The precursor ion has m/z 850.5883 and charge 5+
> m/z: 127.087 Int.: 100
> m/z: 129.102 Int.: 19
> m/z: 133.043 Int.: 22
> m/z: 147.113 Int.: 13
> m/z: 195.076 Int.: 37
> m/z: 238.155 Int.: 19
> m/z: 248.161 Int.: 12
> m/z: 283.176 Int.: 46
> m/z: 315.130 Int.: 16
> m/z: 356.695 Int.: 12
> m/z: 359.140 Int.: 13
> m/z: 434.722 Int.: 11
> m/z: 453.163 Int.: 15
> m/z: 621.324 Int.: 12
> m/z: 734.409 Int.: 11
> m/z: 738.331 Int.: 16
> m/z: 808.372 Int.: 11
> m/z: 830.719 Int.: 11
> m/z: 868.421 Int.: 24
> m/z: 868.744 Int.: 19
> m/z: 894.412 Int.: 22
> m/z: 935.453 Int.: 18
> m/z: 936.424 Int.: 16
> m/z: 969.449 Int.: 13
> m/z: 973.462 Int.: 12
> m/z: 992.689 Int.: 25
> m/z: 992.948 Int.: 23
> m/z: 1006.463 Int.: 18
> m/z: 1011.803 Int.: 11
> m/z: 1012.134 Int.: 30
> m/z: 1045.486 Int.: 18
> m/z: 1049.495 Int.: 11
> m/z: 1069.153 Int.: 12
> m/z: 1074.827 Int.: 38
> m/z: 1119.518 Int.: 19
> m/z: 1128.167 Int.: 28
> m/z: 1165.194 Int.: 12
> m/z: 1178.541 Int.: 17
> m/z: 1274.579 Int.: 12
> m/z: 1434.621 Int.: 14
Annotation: 147.113 -> y1 +K, 248.161 -> y2 +T, 621.324 -> y6, 734.409 -> y7 +L, 1274.579 -> y11, 1434.621 -> y12 +C[+57.0215], 830.719 -> y21^3, 1011.803 -> y26^3, 1045.486 -> y27^3 +T, 283.176 -> b2 +[+57.0215]-PK, 434.722 -> b7^2, 973.462 -> b16^2, 129.102 -> y1-H2O, 127.087 -> a1, 315.130 -> int(AEN), 359.140 -> int(PTC[+57.0215]), 133.043 -> C(cam) immonium, 1012.134 -> y26^3 iso1
Likeliest peptide: [+57.0215]-PKPTC[+57.0215]VQC[+57.0215]STDDSLLWRTAENGQIC[+57.0215]NEC[+57.0215]HLSNTATK - unlikely

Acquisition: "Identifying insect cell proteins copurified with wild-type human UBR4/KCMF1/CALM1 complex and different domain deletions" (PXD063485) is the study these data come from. Organism(s): Trichoplusia ni. Conditions of this sample: strain: High Five cells; material: purified recombinant human UBR4/KCMF1/CALM1 complex with copurified insect proteins; extract: HisTrap affinity and size-exclusion purification. The protease here was trypsin. Tandem mass spectra were obtained on Orbitrap Exploris 480 by means of HCD fragmentation.